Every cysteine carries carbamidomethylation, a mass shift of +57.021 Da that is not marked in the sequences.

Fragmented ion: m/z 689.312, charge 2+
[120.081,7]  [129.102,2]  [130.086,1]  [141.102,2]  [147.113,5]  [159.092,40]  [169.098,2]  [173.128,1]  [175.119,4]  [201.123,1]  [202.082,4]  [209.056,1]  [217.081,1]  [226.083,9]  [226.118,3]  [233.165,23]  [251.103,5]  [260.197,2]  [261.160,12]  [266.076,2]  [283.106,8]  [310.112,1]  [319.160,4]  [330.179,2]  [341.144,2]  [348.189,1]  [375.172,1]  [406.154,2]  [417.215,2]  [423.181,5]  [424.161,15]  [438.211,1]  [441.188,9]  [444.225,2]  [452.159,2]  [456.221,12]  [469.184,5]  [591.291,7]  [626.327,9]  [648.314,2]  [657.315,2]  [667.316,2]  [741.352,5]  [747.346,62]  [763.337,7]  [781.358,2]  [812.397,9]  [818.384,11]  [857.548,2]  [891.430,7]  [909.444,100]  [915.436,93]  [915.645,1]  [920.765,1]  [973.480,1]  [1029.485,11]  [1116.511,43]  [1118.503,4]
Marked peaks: [(147.11, "y1 +K"), (319.16, "y3 +GD"), (456.22, "y4 +H"), (626.33, "y6 +GI"), (741.35, "y7 +D"), (812.40, "y8 +A"), (909.44, "y9 +P"), (226.08, "b2 +(pyro)-QN"), (283.11, "b3 +G"), (469.18, "b4 +W"), (129.10, "y1-H2O"), (130.09, "y1-NH3"), (438.21, "y4-H2O"), (891.43, "y9-H2O"), (209.06, "b2-NH3"), (266.08, "b3-NH3"), (452.16, "b4-NH3"), (441.19, "a4"), (341.14, "PADG internal"), (591.29, "PADGIH internal"), (159.09, "immonium W")]
Likeliest peptide: (pyro)-QNGWPADGIHGDK - confident, 99%
Modifications: cyclisation to pyroglutamate on the N-terminus; Formula: C60H84N18O20; Calculated mass: 1376.6109 Da; Intensity explained: 41%; Cleavages seen: 9 of 12; Protein: RNA helicase (LOC113496474, A0A7E5VT89); Residues: 364-376; Taxon: Trichoplusia ni; Order taken from the database: Q1-N2, G8-I9, G11-D12

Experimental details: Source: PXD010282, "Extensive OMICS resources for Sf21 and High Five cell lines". The study covers Spodoptera frugiperda and Trichoplusia ni. Sample details: strain: High Five; material: cells; extract: tryptic peptides, high pH reversed-phase prefractionated; method: MaxQuant Andromeda peak list, HCD FTMS. Protease: trypsin. Fragment peaks have been charge-reduced to 1+ wherever their charge could be determined.